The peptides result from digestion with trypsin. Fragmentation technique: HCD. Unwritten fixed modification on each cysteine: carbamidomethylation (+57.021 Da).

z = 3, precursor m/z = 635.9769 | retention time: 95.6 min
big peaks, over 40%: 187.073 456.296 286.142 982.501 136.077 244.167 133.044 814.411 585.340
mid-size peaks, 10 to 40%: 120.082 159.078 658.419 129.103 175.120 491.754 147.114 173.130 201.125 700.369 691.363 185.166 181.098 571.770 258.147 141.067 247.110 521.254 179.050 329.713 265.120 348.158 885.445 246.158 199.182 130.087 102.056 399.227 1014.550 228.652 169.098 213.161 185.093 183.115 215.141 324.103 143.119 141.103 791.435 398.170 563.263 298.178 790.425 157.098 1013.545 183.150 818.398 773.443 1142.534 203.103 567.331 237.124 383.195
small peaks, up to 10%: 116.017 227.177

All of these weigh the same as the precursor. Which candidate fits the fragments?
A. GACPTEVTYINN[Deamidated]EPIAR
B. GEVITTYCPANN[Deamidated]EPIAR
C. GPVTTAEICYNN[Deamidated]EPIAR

Which one? B, GEVITTYCPANN[Deamidated]EPIAR.

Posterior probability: 98%
Identified fragments:
102.056	Imm-E
133.044	Imm-C(cam)
136.077	Imm-Y
141.103	internal PA-CO
159.078	a2
169.098	internal PA
175.120	y1
185.093	internal TT-H2O
185.166	internal VI-CO
187.073	b2
203.103	internal TT
213.161	internal VI
215.141	internal IT
228.652	y4²⁺
237.124	internal TY-CO
246.158	y2
247.110	internal TY-H2O
258.147	a3
265.120	internal TY
286.142	b3
324.103	internal YC
398.170	internal PANN[Deamidated]
399.227	b4
456.296	y4
491.754	y9²⁺
563.263	y10-NH3²⁺
567.331	y5-H2O
571.770	y10²⁺
585.340	y5
700.369	y6
814.411	y7
885.445	y8
982.501	y9
1142.534	y10